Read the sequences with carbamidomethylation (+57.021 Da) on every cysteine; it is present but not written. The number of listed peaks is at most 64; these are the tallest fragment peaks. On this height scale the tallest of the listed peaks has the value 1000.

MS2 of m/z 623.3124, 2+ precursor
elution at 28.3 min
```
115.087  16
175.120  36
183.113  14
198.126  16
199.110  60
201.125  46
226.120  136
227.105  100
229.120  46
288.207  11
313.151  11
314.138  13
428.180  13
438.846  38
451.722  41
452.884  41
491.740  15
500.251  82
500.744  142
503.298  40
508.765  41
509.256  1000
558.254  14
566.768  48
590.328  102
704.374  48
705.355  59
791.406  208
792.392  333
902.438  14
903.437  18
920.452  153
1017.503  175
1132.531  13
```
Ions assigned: 175.120 y(1); 288.207 y(2); 503.298 y(4); 590.328 y(5); 704.374 y(6); 791.406 y(7); 920.452 y(8); 1017.503 y(9); 509.256 y(9)++; 1132.531 y(10); 566.768 y(10)++; 229.120 b(2); 902.438 y(8)-H2O; 451.722 y(8)-H2O++; 500.251 y(9)-H2O++; 500.744 y(9)-NH3++; 558.254 y(10)-NH3++; 201.125 a(2); 199.110 int. PQ(deam)-CO; 227.105 int. PQ(deam); 314.138 int. PQ(deam)S; 428.180 int. PQ(deam)SN
Sequence: IDPQ(deam)SNSSQLR (confidence 55%) / IDPQSN(deam)SSQLR (confidence 45%)
Protein's organism: Homo sapiens
Observed mass: 1244.610 Da

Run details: Sample origin: Homo sapiens. Cleaved with trypsin. Fragmentation method: HCD.